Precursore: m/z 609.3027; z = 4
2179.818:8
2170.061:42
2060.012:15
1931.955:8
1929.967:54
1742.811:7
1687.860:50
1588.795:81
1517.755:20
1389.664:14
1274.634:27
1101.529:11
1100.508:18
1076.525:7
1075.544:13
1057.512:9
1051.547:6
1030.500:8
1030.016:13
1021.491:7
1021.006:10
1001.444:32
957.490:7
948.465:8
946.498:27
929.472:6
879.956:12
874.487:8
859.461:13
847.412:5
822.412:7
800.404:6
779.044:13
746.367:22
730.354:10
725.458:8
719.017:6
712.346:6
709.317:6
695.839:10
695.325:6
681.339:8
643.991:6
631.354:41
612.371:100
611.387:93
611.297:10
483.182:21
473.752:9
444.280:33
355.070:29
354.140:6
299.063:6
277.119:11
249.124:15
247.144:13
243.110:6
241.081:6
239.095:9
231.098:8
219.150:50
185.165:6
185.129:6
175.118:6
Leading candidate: VFEEGNAVAKDAQESLDARQEK, 0.99
Molecular formula: C102H164N30O39
Bond coverage: 14 of 21
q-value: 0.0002
Protein: Mitochondrial intermembrane space import and assembly protein 40 (MIA40, O94030)
Organism: Candida albicans
Peak assignments:
2179.818:8 = ?
2170.061:42 = y20-H2O
2060.012:15 = ?
1931.955:8 = ?
1929.967:54 = y18
1742.811:7 = ?
1687.860:50 = y15
1588.795:81 = y14
1517.755:20 = y13
1389.664:14 = y12
1274.634:27 = y11
1101.529:11 = ?
1100.508:18 = ?
1076.525:7 = ?
1075.544:13 = y9
1057.512:9 = ?
1051.547:6 = ?
1030.500:8 = ?
1030.016:13 = y19++
1021.491:7 = y19-NH3++
1021.006:10 = y19-H2O++
1001.444:32 = ?
957.490:7 = ?
948.465:8 = ?
946.498:27 = y8
929.472:6 = y8-NH3
879.956:12 = y16++
874.487:8 = ?
859.461:13 = y7
847.412:5 = ?
822.412:7 = ?
800.404:6 = ?
779.044:13 = y21+++
746.367:22 = ?
730.354:10 = ?
725.458:8 = ?
719.017:6 = ?
712.346:6 = ?
709.317:6 = ?
695.839:10 = ?
695.325:6 = ?
681.339:8 = ?
643.991:6 = y18+++
631.354:41 = y5
612.371:100 = ?
611.387:93 = ?
611.297:10 = ?
483.182:21 = ?
473.752:9 = y8++
444.280:33 = ?
355.070:29 = ?
354.140:6 = ?
299.063:6 = ?
277.119:11 = FE internal
249.124:15 = FE-CO internal
247.144:13 = b2
243.110:6 = GNA internal
241.081:6 = ?
239.095:9 = ?
231.098:8 = ?
219.150:50 = a2
185.165:6 = ?
185.129:6 = ?
175.118:6 = ?
Likely co-fragmented peptide: IAEAKDEDEVIPAPTVK (3+, m/z 608.99): b2 185.13, y4 444.28, y6 612.37, y7 725.46, b9 1001.44, b10 1100.51

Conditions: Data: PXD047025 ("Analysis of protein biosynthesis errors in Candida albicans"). The biological material was derived from Candida albicans. Experimental condition: strain: T0; genotype: wild type; material: cells; medium: YPD; time: exponential phase (OD 1.0-1.5). Proteins were digested with trypsin. Acquired on Q Exactive.